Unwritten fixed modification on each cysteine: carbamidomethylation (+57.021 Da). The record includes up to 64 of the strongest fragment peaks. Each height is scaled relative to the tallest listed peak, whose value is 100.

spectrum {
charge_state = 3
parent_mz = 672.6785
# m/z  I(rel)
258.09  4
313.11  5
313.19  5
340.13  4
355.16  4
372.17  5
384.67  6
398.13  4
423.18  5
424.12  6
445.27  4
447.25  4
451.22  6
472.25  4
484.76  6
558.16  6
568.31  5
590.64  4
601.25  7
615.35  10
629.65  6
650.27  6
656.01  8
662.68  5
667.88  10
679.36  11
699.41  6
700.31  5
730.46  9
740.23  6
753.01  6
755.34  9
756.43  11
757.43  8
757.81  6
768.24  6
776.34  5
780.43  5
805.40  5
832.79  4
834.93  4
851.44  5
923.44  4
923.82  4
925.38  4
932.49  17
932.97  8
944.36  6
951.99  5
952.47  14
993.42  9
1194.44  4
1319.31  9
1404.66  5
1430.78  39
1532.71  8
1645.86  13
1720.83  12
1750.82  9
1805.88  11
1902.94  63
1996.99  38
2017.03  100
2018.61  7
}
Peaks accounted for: {"y(6)": 699.41, "y(7) +G": 756.43, "y(8)++ +H": 447.25, "y(10)++ +IE": 568.31, "y(13) +PPT": 1430.78, "y(15) +SQ": 1645.86, "y(16) +C": 1805.88, "y(17) +P": 1902.94, "y(17)++": 951.99, "b(13)": 1404.66}
ID: IPCSQPPTIEHGSINLPR (near certain)
Modifications: only the fixed ones; Molecular formula: C87H142N26O27S; Precursor error: -6.0 ppm; Explained intensity: 25%; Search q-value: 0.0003; Protein: Complement factor H (Cfh, P06909); Residues: 865-882

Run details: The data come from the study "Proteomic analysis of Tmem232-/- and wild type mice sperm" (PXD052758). The sample was obtained from Mus musculus. Conditions of this sample: material: sperm from caudal epididymis; time: 8 weeks old; multiplexed genotypes: Tmem232 knockout and wild type. Protein digestion was performed with trypsin. Recorded on timsTOF Pro. Processing: isotope clusters collapsed and converted to charge 1; other peaks left as measured.